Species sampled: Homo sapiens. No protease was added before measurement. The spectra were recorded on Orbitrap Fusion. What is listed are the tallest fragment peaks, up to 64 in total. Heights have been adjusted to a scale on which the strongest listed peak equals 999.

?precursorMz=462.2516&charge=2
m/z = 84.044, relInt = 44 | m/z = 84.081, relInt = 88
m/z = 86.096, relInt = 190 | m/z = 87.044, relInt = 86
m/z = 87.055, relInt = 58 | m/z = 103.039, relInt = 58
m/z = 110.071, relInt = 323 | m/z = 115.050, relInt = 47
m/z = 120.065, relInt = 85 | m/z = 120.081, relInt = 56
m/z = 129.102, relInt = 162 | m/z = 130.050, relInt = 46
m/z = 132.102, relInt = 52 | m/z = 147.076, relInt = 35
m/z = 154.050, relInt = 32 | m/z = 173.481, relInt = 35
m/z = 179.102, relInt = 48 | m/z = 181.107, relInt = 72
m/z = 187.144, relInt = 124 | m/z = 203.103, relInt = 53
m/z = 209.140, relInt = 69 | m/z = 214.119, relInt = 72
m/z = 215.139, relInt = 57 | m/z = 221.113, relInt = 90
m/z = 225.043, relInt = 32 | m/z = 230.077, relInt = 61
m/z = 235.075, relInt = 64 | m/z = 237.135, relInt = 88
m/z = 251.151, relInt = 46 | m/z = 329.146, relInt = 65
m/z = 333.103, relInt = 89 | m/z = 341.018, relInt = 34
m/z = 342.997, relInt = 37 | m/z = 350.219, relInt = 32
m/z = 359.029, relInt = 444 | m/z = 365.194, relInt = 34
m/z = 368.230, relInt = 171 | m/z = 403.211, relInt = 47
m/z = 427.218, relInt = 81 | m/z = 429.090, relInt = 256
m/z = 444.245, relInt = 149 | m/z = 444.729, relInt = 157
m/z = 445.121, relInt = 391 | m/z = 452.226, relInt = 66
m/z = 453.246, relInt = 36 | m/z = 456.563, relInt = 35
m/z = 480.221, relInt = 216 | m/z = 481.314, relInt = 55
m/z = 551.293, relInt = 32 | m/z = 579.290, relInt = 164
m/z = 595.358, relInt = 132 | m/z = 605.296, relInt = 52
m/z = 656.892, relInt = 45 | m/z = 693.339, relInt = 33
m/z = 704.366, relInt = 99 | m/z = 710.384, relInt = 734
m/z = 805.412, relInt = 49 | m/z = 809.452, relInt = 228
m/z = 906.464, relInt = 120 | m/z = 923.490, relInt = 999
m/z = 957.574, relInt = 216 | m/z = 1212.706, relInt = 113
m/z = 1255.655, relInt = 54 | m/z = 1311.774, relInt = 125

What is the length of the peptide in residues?
The peptide has 9 residues.

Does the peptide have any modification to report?
Modifications to report: none.

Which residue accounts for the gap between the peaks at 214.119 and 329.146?
Gap of 115.027 observed, consistent with residue mass 115.027 for aspartate (D).

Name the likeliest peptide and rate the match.
GGVDNLHVL
Match confidence: 0.99

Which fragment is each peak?
86.096 immonium L/I, 87.055 a(2), 110.071 immonium H, 115.050 b(2), 132.102 y(1), 214.119 b(3), 329.146 b(4), 350.219 y(3)-H2O, 365.194 int NLH, 368.230 y(3), 453.246 precursor-H2O++, 480.221 int DNLH, 481.314 y(4), 595.358 y(5), 693.339 b(7), 710.384 y(6), 809.452 y(7), 923.490 precursor

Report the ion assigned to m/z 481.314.
The ion at m/z 481.314 is y(4), corresponding to the last 4 residues (LHVL), charge 1+.